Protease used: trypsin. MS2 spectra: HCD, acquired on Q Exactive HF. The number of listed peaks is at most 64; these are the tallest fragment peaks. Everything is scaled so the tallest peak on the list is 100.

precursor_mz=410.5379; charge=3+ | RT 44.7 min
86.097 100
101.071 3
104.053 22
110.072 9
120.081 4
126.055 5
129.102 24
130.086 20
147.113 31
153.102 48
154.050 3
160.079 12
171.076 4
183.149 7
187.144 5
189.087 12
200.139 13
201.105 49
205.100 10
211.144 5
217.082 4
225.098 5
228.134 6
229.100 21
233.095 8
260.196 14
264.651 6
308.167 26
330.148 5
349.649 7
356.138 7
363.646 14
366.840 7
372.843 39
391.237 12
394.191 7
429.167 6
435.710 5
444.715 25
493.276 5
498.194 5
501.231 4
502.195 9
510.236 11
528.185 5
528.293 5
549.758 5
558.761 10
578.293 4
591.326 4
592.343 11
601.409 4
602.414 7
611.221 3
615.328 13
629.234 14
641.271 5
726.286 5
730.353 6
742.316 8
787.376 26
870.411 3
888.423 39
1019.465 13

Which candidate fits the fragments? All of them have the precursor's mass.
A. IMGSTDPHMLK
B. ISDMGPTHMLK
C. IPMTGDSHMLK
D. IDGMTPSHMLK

IPMTGDSHMLK, candidate C. How many b and y ions does each candidate match? 6 for A, 6 for B, 16 for C and 8 for D.

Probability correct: 99%
Fragment matches:
m/z 86.097: imm(L/I)
m/z 104.053: imm(M)
m/z 110.072: imm(H)
m/z 129.102: y1-H2O
m/z 130.086: y1-NH3
m/z 147.113: y1
m/z 183.149: a2
m/z 201.105: internal-PM-CO
m/z 205.100: internal-MT-CO
m/z 211.144: b2
m/z 225.098: internal-SH
m/z 229.100: internal-PM
m/z 233.095: internal-MT
m/z 260.196: y2
m/z 264.651: y4^2
m/z 308.167: y5^2
m/z 330.148: internal-PMT
m/z 356.138: internal-SHM
m/z 372.843: y10^3
m/z 391.237: y3
m/z 394.191: y7^2
m/z 435.710: y8-H2O^2
m/z 444.715: y8^2
m/z 501.231: y9-H2O^2
m/z 502.195: internal-PMTGD
m/z 510.236: y9^2
m/z 528.293: y4
m/z 549.758: y10-H2O^2
m/z 558.761: y10^2
m/z 615.328: y5
m/z 730.353: y6
m/z 787.376: y7
m/z 870.411: y8-H2O
m/z 888.423: y8
m/z 1019.465: y9